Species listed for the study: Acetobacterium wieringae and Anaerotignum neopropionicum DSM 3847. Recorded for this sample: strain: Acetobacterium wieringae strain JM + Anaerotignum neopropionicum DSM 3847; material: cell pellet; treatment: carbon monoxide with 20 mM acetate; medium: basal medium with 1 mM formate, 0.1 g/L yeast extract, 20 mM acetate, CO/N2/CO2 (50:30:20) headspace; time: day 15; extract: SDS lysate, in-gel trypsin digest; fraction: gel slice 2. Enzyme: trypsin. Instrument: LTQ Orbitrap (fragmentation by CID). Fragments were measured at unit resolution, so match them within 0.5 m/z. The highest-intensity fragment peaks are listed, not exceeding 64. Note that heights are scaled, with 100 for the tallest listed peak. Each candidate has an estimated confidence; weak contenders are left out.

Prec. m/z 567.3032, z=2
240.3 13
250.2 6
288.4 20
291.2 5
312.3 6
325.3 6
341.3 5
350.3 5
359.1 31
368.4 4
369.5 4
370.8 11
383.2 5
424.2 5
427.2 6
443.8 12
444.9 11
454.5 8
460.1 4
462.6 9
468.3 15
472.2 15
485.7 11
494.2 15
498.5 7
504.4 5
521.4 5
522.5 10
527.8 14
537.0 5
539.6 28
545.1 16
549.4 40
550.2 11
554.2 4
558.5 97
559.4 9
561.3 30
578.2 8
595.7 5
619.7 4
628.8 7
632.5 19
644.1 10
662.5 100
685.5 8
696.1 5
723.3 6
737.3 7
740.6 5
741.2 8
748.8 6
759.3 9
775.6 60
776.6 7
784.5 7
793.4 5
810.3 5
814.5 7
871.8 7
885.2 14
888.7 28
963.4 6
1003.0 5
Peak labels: 288.4 is y2, 341.3 is b3-H2O, 359.1 is b3, 454.5 is b4-H2O, 504.4 is y4, 558.5 is precursor-H2O^2, 561.3 is y5, 662.5 is y6, 775.6 is y7, 776.6 is y7+i, 888.7 is y8
Rank 1: MNLLTGSEIR
Estimated confidence: confident
Calculated monoisotopic mass: 1132.5910 Da | Mass error: +0.7 ppm | Explained intensity: 45% | Protein: 2-aminoadipate transaminase (lysN_3, A0A136WI92) | Taxon: Anaerotignum neopropionicum | Residues whose order the peaks leave open: M1-N2, S7-E8, I9-R10